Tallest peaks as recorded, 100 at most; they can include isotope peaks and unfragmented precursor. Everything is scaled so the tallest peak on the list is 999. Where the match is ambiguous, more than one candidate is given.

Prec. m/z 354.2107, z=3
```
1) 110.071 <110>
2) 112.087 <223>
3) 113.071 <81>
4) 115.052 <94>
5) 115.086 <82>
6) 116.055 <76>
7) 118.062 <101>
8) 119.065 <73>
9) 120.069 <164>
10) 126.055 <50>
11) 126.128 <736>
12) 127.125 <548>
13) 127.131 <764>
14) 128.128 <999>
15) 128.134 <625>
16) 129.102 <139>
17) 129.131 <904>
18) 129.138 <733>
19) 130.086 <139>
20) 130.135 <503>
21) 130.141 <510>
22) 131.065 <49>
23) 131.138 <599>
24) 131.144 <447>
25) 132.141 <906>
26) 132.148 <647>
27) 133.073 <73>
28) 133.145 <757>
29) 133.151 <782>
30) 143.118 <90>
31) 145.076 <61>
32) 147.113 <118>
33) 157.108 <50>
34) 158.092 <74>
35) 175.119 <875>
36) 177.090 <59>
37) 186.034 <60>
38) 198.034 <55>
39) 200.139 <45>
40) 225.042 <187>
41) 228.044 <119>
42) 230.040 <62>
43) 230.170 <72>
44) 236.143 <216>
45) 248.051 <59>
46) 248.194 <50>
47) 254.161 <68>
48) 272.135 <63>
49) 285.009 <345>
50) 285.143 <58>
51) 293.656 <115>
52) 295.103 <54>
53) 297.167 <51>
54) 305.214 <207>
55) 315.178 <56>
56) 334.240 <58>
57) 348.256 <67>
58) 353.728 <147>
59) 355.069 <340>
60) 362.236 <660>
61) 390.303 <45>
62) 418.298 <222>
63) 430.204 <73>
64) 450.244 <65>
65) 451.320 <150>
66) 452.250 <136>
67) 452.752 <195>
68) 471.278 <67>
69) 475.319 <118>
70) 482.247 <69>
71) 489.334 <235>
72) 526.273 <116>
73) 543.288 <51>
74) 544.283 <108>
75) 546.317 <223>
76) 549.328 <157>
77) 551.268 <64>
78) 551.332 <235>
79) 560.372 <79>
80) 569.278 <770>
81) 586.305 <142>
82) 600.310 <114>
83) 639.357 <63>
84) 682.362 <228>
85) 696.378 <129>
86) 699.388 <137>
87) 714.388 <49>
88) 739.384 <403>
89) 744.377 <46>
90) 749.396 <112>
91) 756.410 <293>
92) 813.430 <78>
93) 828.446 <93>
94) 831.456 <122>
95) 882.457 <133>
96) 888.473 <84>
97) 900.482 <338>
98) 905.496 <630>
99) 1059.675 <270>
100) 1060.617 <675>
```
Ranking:
  [+304.2071]-GLDS[-18.0106]ARR | good
Modifications: a TMTpro tag on the N-terminus and dehydration on S4
Monoisotopic mass: 1059.6110 Da
Cleavages seen: 4 of 6
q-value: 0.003
Organism: Rattus norvegicus
Observed mass: 1059.610 Da
Matched peaks: imm R-NH3 112.087, reporter ion 126.128, reporter ion 127.125, reporter ion 127.131, reporter ion 128.128, reporter ion 128.134, reporter ion 129.131, reporter ion 129.138, reporter ion 130.135, reporter ion 130.141, reporter ion 131.138, reporter ion 131.144, reporter ion 132.141, reporter ion 132.148, reporter ion 133.145, reporter ion 133.151, y1-H2O 157.108, y1-NH3 158.092, y1 175.119, y4^2 236.143, y5-NH3^2 285.143, y5^2 293.656, int S[-18.0106]AR 297.167, tag ion 305.214, a1 334.240, b1 362.236, y4 471.278, b2 475.319, y5-NH3 569.278, y5 586.305, y6-NH3 682.362, y6 699.388, p 1060.617

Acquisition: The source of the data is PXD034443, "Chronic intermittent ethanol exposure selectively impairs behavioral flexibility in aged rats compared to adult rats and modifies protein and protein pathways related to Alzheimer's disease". Source organism: Rattus norvegicus. Sample conditions: material: hippocampus; time: aged (70 weeks old at start); extract: phosphopeptide enrichment; tmt mix: ethanol gavage and water gavage rats; fraction: 4. Digestion: trypsin. Tandem mass spectra were obtained on Q Exactive HF.